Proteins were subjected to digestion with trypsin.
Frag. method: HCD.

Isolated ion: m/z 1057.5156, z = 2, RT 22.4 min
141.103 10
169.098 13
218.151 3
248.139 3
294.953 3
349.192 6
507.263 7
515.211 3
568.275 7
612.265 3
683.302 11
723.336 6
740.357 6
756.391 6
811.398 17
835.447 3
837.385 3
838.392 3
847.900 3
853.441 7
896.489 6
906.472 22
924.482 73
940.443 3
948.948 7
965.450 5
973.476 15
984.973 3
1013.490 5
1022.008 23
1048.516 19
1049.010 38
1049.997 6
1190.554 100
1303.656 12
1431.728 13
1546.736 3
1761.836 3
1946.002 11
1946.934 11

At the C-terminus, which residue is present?
K, lysine.

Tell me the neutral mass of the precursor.
It comes to 2113.017 Da, via (m/z − 1.00728) × 2.

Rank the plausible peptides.
APPSSQDKIPQQNSESAMAK
Confidence: 99%
Could also be: none

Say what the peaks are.
a2 141.103, b2 169.098, y2 218.151, b3-H2O 248.139, y3 349.192, y5 507.263, int. PSSQD 515.211, b6 568.275, int. PPSSQD 612.265, b7 683.302, y7 723.336, b8 811.398, y8 837.385, y8 isotope 838.392, b16 2+ 847.900, a9 896.489, b9-H2O 906.472, b9 924.482, b18-NH3 2+ 940.443, b18 2+ 948.948, y9 965.450, y18 2+ 973.476, y19-NH3 2+ 1013.490, y19 2+ 1022.008, parent-H2O 2+ 1048.516, parent-NH3 2+ 1049.010, y11 1190.554, y12 1303.656, y13 1431.728, y16 1761.836